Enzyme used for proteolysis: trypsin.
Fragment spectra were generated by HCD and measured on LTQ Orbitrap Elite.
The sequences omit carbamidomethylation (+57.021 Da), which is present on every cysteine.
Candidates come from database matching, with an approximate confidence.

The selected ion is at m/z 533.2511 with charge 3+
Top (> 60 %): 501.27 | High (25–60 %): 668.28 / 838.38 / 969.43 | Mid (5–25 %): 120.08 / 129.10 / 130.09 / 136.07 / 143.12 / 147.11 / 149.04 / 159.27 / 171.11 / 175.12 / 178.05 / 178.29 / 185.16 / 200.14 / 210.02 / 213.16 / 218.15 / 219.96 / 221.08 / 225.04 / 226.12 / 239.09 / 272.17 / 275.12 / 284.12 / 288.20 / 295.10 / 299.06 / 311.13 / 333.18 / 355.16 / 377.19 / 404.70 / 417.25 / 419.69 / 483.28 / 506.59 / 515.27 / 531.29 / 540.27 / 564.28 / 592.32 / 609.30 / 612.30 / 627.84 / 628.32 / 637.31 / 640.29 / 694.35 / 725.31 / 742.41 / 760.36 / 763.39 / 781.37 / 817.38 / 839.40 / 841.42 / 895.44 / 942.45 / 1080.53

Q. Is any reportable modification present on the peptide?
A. Nope.

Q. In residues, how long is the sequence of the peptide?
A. Peptide length = 15 residues.

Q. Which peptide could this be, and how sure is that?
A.
1. IGDHMNIGMQPADAK | 99%

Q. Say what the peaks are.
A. 147.11 is y1; 218.15 is y2; 333.18 is y3; 501.27 is y5; 760.36 is y7; 817.38 is y8; 171.11 is b2; 668.28 is b6; 781.37 is b7; 838.38 is b8; 419.69 is b8++; 969.43 is b9; 129.10 is y1-H2O; 130.09 is y1-NH3; 200.14 is y2-H2O; 612.30 is y6-NH3; 143.12 is a2; 640.29 is a6; 284.12 is PAD internal; 355.16 is PADA internal

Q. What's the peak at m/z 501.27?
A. The peak at m/z 501.27 is assigned to y5, which represents the last 5 residues (PADAK), charge 1+.